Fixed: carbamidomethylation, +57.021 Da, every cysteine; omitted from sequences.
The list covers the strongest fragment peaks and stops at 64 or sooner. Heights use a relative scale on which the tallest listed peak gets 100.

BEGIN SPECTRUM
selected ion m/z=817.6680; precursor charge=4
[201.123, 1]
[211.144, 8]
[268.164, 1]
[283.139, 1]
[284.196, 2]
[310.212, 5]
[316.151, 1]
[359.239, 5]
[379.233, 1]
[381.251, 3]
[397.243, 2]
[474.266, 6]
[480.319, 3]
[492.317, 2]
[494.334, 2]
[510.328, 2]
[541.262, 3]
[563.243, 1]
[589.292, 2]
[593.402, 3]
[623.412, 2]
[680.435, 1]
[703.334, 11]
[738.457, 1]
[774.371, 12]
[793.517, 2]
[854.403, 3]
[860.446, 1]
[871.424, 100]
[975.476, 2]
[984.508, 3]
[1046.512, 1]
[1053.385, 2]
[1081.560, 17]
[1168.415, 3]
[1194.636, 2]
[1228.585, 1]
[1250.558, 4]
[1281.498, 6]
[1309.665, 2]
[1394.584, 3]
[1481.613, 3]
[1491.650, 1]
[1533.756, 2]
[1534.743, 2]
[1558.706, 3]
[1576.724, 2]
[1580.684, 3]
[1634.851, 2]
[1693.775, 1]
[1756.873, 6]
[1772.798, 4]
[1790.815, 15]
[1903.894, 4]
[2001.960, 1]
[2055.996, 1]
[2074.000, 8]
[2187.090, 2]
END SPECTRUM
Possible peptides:
1. LGIPIVSLLDTNCDPQTVDLPIPANDDAIR with a sodium ion in place of a proton (+21.982 Da); the site is not settled (90%)
Source protein: Small ribosomal subunit protein uS2 (rpsB, B1XQQ1); Position in protein: 179-208
Peak identities: 201.123 [int SL], 211.144 [int IP], 268.164 [int GIP], 283.139 [int PAN], 284.196 [b3], 310.212 [int PIV], 316.151 [int TVD], 359.239 [y3], 379.233 [int PIPA], 381.251 [b4], 397.243 [int PIVS], 474.266 [y4], 494.334 [b5], 510.328 [int PIVSL], 541.262 [int PQTVD], 589.292 [y5], 593.402 [b6], 623.412 [int PIVSLL], 680.435 [b7], 703.334 [y6], 774.371 [y7], 793.517 [b8], 854.403 [y8-17], 871.424 [y8], 984.508 [y9], 1081.560 [y10], 1194.636 [y11], 1309.665 [y12], 1533.756 [b14], 2055.996 [b19-18], 2074.000 [b19], 2187.090 [b20]

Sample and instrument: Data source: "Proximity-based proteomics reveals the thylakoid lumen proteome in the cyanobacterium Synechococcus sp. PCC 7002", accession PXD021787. Species listed for the study: Synechococcus sp. and Picosynechococcus sp. PCC 7002. Sample conditions: strain: PCC 7002; material: cells; medium: A+ medium, 37 °C, continuous light; treatment: biotin-phenol 2.5 mM 30 min then H2O2 10 mM 1 min (APEX2 labelling); extract: streptavidin enrichment of biotinylated proteins, on-bead trypsin digest. Enzyme used for proteolysis: trypsin. MS instrument: Q Exactive HF-X. Charge deconvolution was applied to those fragments whose charge was readable.